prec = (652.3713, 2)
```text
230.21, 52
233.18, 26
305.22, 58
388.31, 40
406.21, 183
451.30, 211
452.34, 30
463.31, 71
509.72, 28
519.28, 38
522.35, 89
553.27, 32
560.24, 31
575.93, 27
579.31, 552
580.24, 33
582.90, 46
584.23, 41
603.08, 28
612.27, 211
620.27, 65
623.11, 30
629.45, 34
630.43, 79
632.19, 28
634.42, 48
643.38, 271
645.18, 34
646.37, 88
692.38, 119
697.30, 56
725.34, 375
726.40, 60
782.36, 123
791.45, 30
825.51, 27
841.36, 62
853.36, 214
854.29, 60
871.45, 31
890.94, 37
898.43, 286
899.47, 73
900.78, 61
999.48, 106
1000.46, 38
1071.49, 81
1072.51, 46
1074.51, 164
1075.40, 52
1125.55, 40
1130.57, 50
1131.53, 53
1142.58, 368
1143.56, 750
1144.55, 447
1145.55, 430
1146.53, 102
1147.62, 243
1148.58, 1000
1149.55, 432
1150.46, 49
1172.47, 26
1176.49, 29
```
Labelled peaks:
- y1 +K[+304.2071], 451.30
- y2 +A, 522.35
- y3 +G, 579.31
- y4 +I, 692.38
- y5 +C[+45.9877], 841.36
- y6 +G, 898.43
- b1 +[+304.2071]-T, 406.21
- b2 +G, 463.31
- b3 +C[+45.9877], 612.27
- b4 +I, 725.34
- b5 +G, 782.36
- b6 +A, 853.36
- a3, 584.23
- a4, 697.30
- precursor-H2O^2, 643.38
- y1 M+1, 452.34
- y3 M+1, 580.24
- b4 M+1, 726.40
- b6 M+1, 854.29
- y6 M+1, 899.47
Proposed peptide: [+304.2071]-TGC[+45.9877]IGAK[+304.2071] (confident, 99%)
Mods: a TMTpro tag on the N-terminus, methylthio (MMTS) blocking on C3 and a TMTpro tag on K7 | Chemical formula: C43[13C]14H100N10[15N]4O15S2 | Mass error: -0.4 ppm | Matched intensity: 36% | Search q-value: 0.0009 | Source protein: Large ribosomal subunit protein uL5 (RPL11, P62913) | Protein positions: 148-154 | Measured neutral mass: 1302.728 Da

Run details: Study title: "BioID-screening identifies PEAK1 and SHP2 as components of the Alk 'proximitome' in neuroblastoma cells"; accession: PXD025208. The sample was obtained from Homo sapiens. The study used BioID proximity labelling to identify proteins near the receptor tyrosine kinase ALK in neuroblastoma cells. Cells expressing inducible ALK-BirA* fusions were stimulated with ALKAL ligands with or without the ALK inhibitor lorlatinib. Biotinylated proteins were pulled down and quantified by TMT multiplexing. Conditions of this sample: strain: neuroblastoma cell line expressing inducible ALK-BirA*; material: cells; extract: streptavidin pull-down of biotinylated proteins. Digestion protease: trypsin. Recorded with CID fragmentation (instrument: Orbitrap Fusion Lumos). Low-resolution MS/MS; allow 0.5 m/z on fragment masses.